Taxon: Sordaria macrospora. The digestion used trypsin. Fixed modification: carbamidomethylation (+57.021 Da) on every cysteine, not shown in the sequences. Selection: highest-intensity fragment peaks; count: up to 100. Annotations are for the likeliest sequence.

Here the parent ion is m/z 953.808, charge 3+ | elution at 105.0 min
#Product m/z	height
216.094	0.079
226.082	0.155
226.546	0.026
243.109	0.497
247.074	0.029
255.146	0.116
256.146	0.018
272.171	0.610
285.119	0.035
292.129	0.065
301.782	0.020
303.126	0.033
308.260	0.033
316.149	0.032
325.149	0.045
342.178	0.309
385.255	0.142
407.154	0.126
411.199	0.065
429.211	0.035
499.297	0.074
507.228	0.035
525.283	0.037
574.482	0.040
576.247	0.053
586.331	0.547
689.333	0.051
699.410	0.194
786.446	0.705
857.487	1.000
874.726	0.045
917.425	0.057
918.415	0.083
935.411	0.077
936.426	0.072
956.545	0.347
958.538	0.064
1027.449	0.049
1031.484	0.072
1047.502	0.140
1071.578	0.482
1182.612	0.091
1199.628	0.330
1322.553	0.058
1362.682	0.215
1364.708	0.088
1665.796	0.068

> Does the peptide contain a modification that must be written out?
No, none.

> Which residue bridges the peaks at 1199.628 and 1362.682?
The gap amounts to 163.054; the matching residue is tyrosine (Y) at residue mass 163.063.

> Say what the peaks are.
ion	m/z
y2	272.171
y3	385.255
y4	499.297
y5	586.331
y6	699.410
y7	786.446
y8	857.487
y9	956.545
y10	1071.578
y11	1199.628
y12	1362.682
b2	243.109
b3	342.178
b4	429.211
b8	935.411
y2-NH3	255.146
y11-NH3	1182.612
b2-NH3	226.082
b3-NH3	325.149
b4-H2O	411.199
b8-H2O	917.425
b8-NH3	918.415
b9-NH3	1031.484
internal-DM	247.074
internal-QY	292.129
internal-SID	316.149
internal-YQD	407.154
internal-IDMF	507.228

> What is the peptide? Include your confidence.
NQVSIDMFLFSSQYQDVASLSNLPR (99%)

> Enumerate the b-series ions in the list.
b2, b3, b4 and b8.

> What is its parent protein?
Protein transport protein SEC24 (SMACR_03493, A0A8S8ZGI0), residues 526 to 550.

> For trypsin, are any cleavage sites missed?
None present.